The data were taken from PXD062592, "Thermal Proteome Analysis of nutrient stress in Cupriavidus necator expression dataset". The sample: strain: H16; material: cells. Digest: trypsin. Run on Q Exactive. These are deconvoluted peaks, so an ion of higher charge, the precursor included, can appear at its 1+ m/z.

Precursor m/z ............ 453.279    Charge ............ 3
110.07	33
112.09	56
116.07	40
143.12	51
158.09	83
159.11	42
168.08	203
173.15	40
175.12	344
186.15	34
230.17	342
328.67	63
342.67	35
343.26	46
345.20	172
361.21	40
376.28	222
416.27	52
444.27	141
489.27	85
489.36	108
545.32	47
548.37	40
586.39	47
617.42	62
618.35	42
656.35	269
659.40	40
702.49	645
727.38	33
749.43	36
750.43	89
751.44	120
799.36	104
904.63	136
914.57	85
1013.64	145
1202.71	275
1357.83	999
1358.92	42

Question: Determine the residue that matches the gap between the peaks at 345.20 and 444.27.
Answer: Taking the difference yields 99.07, in agreement with valine (V), residue mass 99.07.

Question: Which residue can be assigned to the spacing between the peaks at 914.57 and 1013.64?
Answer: The interval measures 99.07 and matches valine (V), residue mass 99.07.

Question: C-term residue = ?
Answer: Arginine (R).

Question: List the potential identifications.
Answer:
  [TMT6plex]-DVPDVAK[TMT6plex]R, high

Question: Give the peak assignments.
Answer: 112.09 = imm R-NH3, 158.09 = y1-NH3, 175.12 = y1, 230.17 = intact tag, 345.20 = b1, 416.27 = a2, 444.27 = b2, 586.39 = y3-NH3, 656.35 = b4, 702.49 = y4, 914.57 = y6, 1013.64 = y7, 1357.83 = prec

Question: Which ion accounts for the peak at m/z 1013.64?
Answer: The peak at m/z 1013.64 is y7: the last 7 residues (VPDVAKR), charge 1+.